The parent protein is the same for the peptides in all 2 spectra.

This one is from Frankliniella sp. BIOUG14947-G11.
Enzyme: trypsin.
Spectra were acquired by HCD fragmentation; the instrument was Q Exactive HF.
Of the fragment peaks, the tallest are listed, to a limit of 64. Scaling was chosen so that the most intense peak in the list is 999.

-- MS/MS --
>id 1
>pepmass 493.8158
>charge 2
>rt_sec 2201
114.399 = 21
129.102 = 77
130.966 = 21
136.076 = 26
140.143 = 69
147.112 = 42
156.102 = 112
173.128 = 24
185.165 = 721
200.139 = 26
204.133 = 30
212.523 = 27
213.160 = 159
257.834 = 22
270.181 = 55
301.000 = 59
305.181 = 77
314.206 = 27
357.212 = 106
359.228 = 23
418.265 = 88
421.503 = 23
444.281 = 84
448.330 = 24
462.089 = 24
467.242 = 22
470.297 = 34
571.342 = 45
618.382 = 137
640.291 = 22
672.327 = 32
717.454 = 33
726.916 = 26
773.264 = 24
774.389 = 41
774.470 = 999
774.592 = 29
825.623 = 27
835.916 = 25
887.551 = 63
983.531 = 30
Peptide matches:
#1 VIGVK(lac)LTGK (0.90)
Labelled peaks: 129.102 -> y1-H2O, 147.112 -> y1, 185.165 -> a2, 204.133 -> y2, 213.160 -> b2, 270.181 -> b3, 305.181 -> y3, 314.206 -> internal-K(lac)L, 357.212 -> internal-GVK(lac), 359.228 -> y6(2+), 418.265 -> y4, 444.281 -> y8(2+), 470.297 -> internal-IGVK(lac), 618.382 -> y5, 717.454 -> y6, 774.470 -> y7, 887.551 -> y8

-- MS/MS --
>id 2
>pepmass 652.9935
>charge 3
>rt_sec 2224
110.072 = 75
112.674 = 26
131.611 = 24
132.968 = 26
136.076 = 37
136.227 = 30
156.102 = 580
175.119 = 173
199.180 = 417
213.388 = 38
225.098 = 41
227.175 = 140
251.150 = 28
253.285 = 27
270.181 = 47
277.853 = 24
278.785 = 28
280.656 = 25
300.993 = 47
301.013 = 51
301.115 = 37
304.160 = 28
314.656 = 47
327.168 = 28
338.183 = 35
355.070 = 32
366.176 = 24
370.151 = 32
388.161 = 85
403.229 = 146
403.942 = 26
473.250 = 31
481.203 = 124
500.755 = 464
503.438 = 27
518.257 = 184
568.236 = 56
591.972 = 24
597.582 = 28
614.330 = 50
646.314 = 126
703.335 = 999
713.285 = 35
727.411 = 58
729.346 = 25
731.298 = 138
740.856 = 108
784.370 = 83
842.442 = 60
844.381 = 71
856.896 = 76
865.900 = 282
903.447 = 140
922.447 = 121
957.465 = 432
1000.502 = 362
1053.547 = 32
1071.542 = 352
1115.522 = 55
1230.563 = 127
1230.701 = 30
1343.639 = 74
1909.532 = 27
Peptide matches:
#1 ILYSHLDDPK(lac)GQDVER (0.90)
Labelled peaks: 110.072 -> immonium H, 136.076 -> immonium Y, 175.119 -> y1, 199.180 -> a2, 225.098 -> internal-SH, 227.175 -> b2, 251.150 -> internal-HL, 301.115 -> internal-GQD, 304.160 -> y2, 314.656 -> y5-H2O(2+), 338.183 -> internal-SHL, 366.176 -> internal-HLD, 370.151 -> internal-YSH-H2O, 388.161 -> internal-YSH, 403.229 -> y3, 481.203 -> internal-HLDD, 500.755 -> y8(2+), 518.257 -> y4, 614.330 -> b5, 646.314 -> y5, 703.335 -> y6, 727.411 -> b6, 740.856 -> y12(2+), 784.370 -> y13(2+), 842.442 -> b7, 856.896 -> y14-H2O(2+), 865.900 -> y14(2+), 903.447 -> y7, 922.447 -> y15(2+), 957.465 -> b8, 1000.502 -> y8, 1115.522 -> y9, 1230.563 -> y10, 1343.639 -> y11

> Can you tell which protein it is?
Aconitate hydratase, mitochondrial (LOC113212980, A0A6J1T3X7, Frankliniella occidentalis).

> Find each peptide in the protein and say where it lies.
ILYSHLDDPKGQDVER (73-88), VIGVKLTGK (233-241).

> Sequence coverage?
25 of 785 residues, which is 3%.